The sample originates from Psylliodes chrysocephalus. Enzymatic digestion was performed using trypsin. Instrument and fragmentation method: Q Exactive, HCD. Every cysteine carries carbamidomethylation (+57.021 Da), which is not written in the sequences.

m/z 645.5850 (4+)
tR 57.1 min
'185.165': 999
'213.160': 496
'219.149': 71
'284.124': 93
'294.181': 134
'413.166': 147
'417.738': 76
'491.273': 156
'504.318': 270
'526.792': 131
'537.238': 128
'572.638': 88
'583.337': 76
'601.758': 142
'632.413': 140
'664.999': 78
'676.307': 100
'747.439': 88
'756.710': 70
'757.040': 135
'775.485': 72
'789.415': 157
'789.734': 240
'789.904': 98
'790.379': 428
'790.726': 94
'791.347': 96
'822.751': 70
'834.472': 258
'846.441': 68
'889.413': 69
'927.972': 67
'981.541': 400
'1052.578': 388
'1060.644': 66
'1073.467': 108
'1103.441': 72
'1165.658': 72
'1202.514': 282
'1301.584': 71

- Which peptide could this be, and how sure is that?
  {"IVVFEHYNPGEEIAFSDKPIFK": "99%"}

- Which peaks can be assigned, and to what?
  185.165: a2
213.160: b2
981.541: y8
1052.578: y9
504.318: y4
834.472: y7
789.734: y20+++
789.415: y14++
491.273: y8++
413.166: internal-PGEE
632.413: y5
757.040: y19+++ 13C
294.181: y2
526.792: y9++
284.124: internal-PGE
747.439: y6
583.337: y10++
417.738: y7++
1165.658: y10
822.751: y21+++
756.710: y19+++
846.441: y15++
927.972: y16++

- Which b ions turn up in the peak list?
  b2.

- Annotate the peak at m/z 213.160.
  m/z 213.160 is labelled b2, which refers to the first 2 residues (IV), charge 1+.

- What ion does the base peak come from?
  The peak at m/z 185.165 is assigned to a2, which represents the first 2 residues (IV), charge 1+, minus CO.